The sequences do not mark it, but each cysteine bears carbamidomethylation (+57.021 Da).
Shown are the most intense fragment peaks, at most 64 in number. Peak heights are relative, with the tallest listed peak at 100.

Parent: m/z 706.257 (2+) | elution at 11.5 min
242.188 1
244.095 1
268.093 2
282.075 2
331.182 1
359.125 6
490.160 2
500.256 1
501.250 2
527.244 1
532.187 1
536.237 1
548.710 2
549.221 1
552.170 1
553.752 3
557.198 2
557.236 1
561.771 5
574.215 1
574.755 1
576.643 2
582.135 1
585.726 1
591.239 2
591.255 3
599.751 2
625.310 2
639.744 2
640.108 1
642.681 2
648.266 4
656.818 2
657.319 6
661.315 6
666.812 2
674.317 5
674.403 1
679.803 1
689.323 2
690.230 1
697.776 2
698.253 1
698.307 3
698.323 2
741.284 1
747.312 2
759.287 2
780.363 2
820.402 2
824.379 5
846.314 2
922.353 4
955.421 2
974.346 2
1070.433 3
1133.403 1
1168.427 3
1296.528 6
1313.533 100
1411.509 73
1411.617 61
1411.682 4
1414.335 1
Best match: DQDMYSDKS[Phospho]DK 0.85
Modified residues: phosphorylation on S9 | Elemental formula: C53H83N14O27PS | Monoisotopic mass: 1410.5010 Da | Matched intensity: 31% | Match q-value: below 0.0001 | Protein match: Oxysterol-binding protein-related protein 8 (OSBPL8, Q9BZF1) | Location: 323-333 | Species: Homo sapiens | Stretches of unproven order: D1-Q2, S6-D7, K8-K11
Identified fragments: 244.10 b(2), 359.13 b(3), 490.16 b(4), 557.24 y(4), 599.75 y(10)-H3PO4 2+, 639.74 y(10)-H2O 2+, 661.32 y(6)-H3PO4, 741.28 y(6)-H2O, 759.29 y(6), 824.38 y(7)-H3PO4, 922.35 y(7), 955.42 y(8)-H3PO4, 1070.43 y(9)-H3PO4, 1168.43 y(9), 1411.51 prec

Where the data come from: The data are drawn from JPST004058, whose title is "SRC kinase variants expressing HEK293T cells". The sample originates from Homo sapiens. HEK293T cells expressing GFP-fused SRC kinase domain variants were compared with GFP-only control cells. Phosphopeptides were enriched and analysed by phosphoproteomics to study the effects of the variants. Sample conditions: strain: HEK293T; material: cell lysate; extract: TiO2 phosphopeptide enrichment; genotype: GFP only (control). Proteolytic enzyme: trypsin.